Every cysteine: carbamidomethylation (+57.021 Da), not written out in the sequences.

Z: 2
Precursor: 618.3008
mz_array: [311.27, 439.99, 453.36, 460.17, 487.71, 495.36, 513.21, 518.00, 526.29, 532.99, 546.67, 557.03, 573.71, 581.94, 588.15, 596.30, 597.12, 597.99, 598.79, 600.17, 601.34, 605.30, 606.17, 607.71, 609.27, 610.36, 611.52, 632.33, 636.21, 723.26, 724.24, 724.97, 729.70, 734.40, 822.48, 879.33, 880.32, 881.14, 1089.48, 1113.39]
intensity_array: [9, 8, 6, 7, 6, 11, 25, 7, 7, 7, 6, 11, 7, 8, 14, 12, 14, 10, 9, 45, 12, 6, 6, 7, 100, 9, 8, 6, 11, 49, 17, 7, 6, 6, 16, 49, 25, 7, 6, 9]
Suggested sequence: ADGLGVSSCIEK - strong, 90%
PTMs: only the fixed ones; Error: +0.6 ppm; Matched intensity: 62%; Protein: 3-oxoacyl-[acyl-carrier-protein] synthase I, chloroplastic (KP509_22G047800, A0A8T2S7H5); Protein positions: 337-348; Taxon: Ceratopteris richardii; Neutral mass: 1234.587 Da; Stretches of unproven order: A1-L4, S8-E11
Peak identities: y9-H2O++ 487.71, b6 513.21, y11-H2O++ 573.71, b7 600.17, b7 13C 601.34, parent-H2O++ 609.27, y5 636.21, y6 723.26, y6 13C 724.24, y7 822.48, y8 879.33, y8 13C 880.32, b11 1089.48

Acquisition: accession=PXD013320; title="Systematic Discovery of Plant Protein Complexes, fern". Sample: Ceratopteris richardii. Sample details: run type: fraction series; material: frond extract; extract: native extract, size exclusion chromatography. The peptides result from digestion with trypsin. Instrument for these spectra: Orbitrap Fusion. Fragment tolerance: 0.5 m/z.